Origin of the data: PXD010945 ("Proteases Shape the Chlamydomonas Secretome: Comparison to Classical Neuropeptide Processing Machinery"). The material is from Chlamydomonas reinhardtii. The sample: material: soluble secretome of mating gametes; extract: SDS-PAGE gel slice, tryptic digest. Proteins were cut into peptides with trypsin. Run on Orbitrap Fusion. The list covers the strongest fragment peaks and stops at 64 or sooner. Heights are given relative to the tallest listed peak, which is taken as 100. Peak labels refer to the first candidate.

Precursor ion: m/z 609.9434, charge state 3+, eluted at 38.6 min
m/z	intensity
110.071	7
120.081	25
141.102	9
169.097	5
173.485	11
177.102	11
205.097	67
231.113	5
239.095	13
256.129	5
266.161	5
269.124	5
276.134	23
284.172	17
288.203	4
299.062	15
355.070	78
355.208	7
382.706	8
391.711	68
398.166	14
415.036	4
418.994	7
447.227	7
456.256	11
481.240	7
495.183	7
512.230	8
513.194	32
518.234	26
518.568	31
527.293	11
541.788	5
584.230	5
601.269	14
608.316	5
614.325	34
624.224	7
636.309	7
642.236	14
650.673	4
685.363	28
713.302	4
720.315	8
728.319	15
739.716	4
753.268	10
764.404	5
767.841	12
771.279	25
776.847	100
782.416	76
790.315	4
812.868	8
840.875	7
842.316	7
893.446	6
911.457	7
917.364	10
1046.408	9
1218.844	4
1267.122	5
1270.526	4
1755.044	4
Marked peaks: 110.071 (Imm-H) | 120.081 (Imm-F) | 141.102 (int(AP-CO)) | 169.097 (int(AP)) | 177.102 (a2) | 205.097 (b2) | 256.129 (int(PAS)) | 266.161 (y2-H2O) | 269.124 (int(PGGG)) | 276.134 (b3) | 284.172 (y2) | 355.208 (y3) | 382.706 (y8-H2O++) | 391.711 (y8++) | 398.166 (int(PGGGE)) | 447.227 (y9-H2O++) | 456.256 (y4) | 513.194 (int(PGGGED)) | 518.234 (y16+++) | 518.568 (y16+++ iso1) | 527.293 (y5) | 614.325 (y6) | 685.363 (y7) | 728.319 (y15++) | 764.404 (y8-H2O) | 767.841 (y16-H2O++) | 776.847 (y16++) | 782.416 (y8) | 840.875 (y18++) | 893.446 (y9-H2O) | 911.457 (y9) | 917.364 (b10) | 1046.408 (b11)
Sequence: FGAPGGGEDEEPASATAHK
Confidence: 0.99
PTMs: none
Molecular formula: C77H114N22O30
Calculated monoisotopic mass: 1826.8071 Da
Mass error: +0.7 ppm
Explained intensity: 70%
Backbone bonds with an ion: 12 of 18
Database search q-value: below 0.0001
Source protein: STI1 domain-containing protein (CHLRE_03g189950v5, A0A2K3DY96)
Taxon: Chlamydomonas reinhardtii
Precursor neutral mass: 1826.808 Da
Order not fixed by the main ion series: G5-E10, H18-K19